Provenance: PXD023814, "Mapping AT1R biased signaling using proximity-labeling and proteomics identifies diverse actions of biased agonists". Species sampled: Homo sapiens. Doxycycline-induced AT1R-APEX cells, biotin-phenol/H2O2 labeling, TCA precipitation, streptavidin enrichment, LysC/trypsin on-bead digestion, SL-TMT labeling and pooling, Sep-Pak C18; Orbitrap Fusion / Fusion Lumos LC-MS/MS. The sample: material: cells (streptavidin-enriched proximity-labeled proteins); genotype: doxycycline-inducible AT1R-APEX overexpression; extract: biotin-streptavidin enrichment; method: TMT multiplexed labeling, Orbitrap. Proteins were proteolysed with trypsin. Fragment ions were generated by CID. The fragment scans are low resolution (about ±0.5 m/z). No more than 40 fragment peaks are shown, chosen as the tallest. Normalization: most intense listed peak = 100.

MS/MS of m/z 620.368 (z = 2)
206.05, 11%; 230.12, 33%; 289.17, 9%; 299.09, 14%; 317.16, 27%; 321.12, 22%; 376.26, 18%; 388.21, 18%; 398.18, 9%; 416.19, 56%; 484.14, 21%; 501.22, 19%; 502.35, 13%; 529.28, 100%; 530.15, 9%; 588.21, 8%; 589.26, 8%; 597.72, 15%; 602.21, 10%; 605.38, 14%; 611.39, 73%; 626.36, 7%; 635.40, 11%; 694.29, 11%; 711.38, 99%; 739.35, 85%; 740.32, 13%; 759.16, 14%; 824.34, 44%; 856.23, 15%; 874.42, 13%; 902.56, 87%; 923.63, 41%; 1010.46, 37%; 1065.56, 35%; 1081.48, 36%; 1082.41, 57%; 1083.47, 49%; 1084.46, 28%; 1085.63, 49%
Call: [TMT6plex]-SVLPLYYR [firm, 99%]
Modified residues: a TMT 6/10/11-plex tag on the N-terminus
Formula: C57[13C]4H95N12[15N]O14
Share of listed intensity explained: 63%
Backbone bonds with an ion: 7 of 7
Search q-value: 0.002
Protein match: Biotin--protein ligase (HLCS, P50747)
Protein positions: 658-665
Neutral mass: 1238.721 Da
Assigned peaks:
289.17 → a1
317.16 → b1
321.12 → y2-NH3
388.21 → a2
398.18 → b2-H2O
416.19 → b2
484.14 → y3-NH3
501.22 → y3
529.28 → b3
530.15 → b3 13C
611.39 → prec-H2O 2+
626.36 → b4
694.29 → y5-NH3
711.38 → y5
739.35 → b5
740.32 → b5 13C
824.34 → y6
902.56 → b6
923.63 → y7
1065.56 → b7